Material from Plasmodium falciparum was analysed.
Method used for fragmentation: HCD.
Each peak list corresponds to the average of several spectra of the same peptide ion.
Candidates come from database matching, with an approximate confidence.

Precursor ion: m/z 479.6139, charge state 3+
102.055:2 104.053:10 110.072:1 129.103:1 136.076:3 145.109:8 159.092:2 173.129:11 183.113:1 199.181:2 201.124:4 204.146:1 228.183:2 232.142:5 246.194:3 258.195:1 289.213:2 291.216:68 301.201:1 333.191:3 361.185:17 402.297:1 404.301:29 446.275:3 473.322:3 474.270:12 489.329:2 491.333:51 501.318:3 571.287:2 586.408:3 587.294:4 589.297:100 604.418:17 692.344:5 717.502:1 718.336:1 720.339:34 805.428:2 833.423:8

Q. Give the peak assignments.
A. 291.216 = y1 +K[iTRAQ4plex]; 404.301 = y2 +L; 491.333 = y3 +S; 604.418 = y4 +L; 717.502 = y5 +L; 232.142 = b1 +[iTRAQ4plex]-S; 361.185 = b2 +E; 474.270 = b3 +I; 589.297 = b4 +D; 720.339 = b5 +M; 833.423 = b6 +L; 473.322 = y3-H2O; 586.408 = y4-H2O; 571.287 = b4-H2O; 204.146 = a1; 333.191 = a2; 446.275 = a3; 692.344 = a5; 805.428 = a6; 173.129 = internal LS-CO; 183.113 = internal LS-H2O; 201.124 = internal LS; 102.055 = Imm-E; 104.053 = Imm-M; 145.109 = whole tag

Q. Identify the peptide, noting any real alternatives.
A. [iTRAQ4plex]-SEIDMLLSLK[iTRAQ4plex] (99%)

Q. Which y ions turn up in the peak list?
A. y1, y2, y3, y4 and y5.

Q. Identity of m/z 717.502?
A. That's y5 at m/z 717.502, in other words the last 5 residues (LLSLK), charge 1+.